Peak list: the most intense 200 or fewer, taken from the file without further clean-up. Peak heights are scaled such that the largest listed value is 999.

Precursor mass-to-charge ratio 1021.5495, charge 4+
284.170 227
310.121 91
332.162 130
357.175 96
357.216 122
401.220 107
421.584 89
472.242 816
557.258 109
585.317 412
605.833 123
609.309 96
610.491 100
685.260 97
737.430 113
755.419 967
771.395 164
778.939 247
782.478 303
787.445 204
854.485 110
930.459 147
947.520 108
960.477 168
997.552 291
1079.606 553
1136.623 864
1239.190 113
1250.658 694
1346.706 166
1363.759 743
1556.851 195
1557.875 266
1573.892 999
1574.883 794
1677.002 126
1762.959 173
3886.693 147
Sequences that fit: {"LALKDLQGGTFTITNGGVFGSLMSTPILNGPQVGILGMHK": "90%"}
Modified residues: none | Chemical formula: C183H300N48O53S2 | Calculated mass: 4082.1697 Da | Matched intensity: 78% | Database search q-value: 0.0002 | Organism: Priestia megaterium | Precursor neutral mass: 4082.169 Da
What each peak is:
- y15, 1573.892
- y7, 755.419
- y11, 1136.623
- y4, 472.242
- y15 isotope, 1574.883
- y13, 1363.759
- y12, 1250.658
- y10, 1079.606
- y5, 585.317
- b7, 782.478
- b10, 997.552
- y15-NH3 2+, 778.939
- y2, 284.170
- b15 2+, 787.445
- b15-NH3, 1556.851
- y13-NH3, 1346.706
- internal SLM, 332.162
- y8, 854.485
- internal DLQ, 357.175

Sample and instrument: The specimen is from Priestia megaterium NBRC 15308 = ATCC 14581. Experimental condition: strain: NBRC 15308 (ATCC 14581). Enzyme used for proteolysis: trypsin. Instrument = Q Exactive.